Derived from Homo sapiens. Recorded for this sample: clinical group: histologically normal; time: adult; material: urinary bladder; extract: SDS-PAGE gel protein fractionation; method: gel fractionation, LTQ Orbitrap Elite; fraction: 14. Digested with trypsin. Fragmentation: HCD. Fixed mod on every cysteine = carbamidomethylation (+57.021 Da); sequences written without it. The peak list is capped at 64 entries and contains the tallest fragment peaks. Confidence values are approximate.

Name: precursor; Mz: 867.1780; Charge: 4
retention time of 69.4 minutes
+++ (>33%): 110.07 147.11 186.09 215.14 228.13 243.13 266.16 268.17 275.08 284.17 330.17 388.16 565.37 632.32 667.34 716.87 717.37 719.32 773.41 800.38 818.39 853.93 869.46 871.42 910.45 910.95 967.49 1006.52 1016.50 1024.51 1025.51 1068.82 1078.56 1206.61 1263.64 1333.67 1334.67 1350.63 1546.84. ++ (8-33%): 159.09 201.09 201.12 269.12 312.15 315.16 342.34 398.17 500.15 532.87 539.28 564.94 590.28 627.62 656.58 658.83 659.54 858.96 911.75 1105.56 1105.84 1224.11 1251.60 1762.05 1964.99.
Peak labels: 147.11 y1; 284.17 y2; 869.46 y7; 1006.52 y8; 539.28 y9^2; 1333.67 y12; 667.34 y12^2; 716.87 y13^2; 773.41 y14^2; 910.45 y16^2; 1024.51 y18^2; 1224.11 y22^2; 243.13 b2; 330.17 b3; 719.32 b7; 818.39 b8; 266.16 y2-18; 658.83 y12-17^2; 312.15 b3-18; 800.38 b8-18; 871.42 b9-18; 215.14 a2; 186.09 internal-GQ; 201.09 internal-AE; 201.12 internal-VT; 228.13 internal-QV; 275.08 internal-NC; 315.16 internal-SQV; 388.16 internal-LNC; 110.07 Imm-H; 159.09 Imm-W; 717.37 y13^2 13C; 1334.67 y12 13C
Call: IESSSSQVAEGQTLDLNCLVAGQAHAQVTWHK picked at isotope +1, 90%
Elemental formula: C147H234N44O51S
Cleavages seen: 15 of 31
Source protein: Basement membrane-specific heparan sulfate proteoglycan core protein (HSPG2, P98160)
Position in protein: 2441-2472
Species: Homo sapiens
Precursor neutral mass: 3464.683 Da (M+1 peak)